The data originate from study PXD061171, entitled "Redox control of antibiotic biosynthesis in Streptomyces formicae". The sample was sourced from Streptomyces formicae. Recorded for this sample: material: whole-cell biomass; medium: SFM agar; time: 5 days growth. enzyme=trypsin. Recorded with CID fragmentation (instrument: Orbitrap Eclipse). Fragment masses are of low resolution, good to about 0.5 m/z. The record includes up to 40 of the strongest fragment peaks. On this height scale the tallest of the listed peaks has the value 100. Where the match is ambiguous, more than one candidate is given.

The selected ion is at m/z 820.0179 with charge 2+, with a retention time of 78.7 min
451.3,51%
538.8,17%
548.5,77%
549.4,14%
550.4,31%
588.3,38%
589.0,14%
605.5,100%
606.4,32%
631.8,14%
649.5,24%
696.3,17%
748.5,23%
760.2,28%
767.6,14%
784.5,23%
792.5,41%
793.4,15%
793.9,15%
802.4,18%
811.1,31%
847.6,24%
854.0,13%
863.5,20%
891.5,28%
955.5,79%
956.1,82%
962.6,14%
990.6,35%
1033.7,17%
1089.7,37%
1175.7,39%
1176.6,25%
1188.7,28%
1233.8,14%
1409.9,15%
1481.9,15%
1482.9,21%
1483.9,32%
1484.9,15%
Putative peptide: [+304.2071]-TSIADVVVVK[+304.2071]
Est. probability: 0.99
Formula: C62[13C]14H133N13[15N]4O21
Theoretical neutral mass: 1638.0213 Da
Error: -0.0 ppm
Matched intensity: 38%
Protein: Alkaline shock protein 23 (KY5_6522c, A0A291QIA6)
Position in protein: 50-59
Neutral mass: 1638.021 Da
Fragment matches: y1 (451.3) | y2 (550.4) | y3 (649.5) | y4 (748.5) | y5 (847.6) | y6 (962.6) | y7 (1033.7) | y9 (1233.8) | b5 (792.5) | b6 (891.5) | b7 (990.6) | b8 (1089.7) | b9 (1188.7) | b3-H2O (588.3) | precursor-H2O^2+ (811.1) | b5 13C (793.4)